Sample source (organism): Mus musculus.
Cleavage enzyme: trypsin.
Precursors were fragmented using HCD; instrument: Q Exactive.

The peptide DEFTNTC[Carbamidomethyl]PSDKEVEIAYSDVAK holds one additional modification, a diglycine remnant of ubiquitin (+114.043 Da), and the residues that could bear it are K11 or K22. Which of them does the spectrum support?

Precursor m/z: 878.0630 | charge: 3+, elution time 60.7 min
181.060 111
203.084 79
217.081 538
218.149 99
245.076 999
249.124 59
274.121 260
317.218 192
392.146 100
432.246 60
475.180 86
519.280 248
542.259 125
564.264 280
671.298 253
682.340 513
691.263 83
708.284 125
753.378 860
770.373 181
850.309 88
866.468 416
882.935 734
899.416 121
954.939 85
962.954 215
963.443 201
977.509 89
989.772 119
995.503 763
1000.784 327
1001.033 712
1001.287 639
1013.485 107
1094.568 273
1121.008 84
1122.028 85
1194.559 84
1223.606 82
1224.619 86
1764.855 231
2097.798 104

Position of the modification: K11. Written out: DEFTNTC[Carbamidomethyl]PSDK[GG]EVEIAYSDVAK. When tested against y6 at 682.340, y7 at 753.378 and y9 at 995.503, the placement at K11 holds and the placement at K22 does not.

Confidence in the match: high, 99%
Peak annotations: 217.081 a2, 218.149 y2, 245.076 b2, 249.124 int FT, 317.218 y3, 392.146 b3, 432.246 y4, 475.180 b4-H2O, 519.280 y5, 542.259 int PSDK[GG], 671.298 int PSDK[GG]E, 682.340 y6, 691.263 b6-NH3, 708.284 b6, 753.378 y7, 770.373 int PSDK[GG]EV, 850.309 b7-H2O, 866.468 y8, 882.935 y15^2, 962.954 y16^2, 977.509 y9-H2O, 995.503 y9, 1013.485 y17^2, 1094.568 y10, 1121.008 y19^2, 1194.559 y20^2, 1223.606 y11, 1224.619 y11 M+1, 1764.855 y15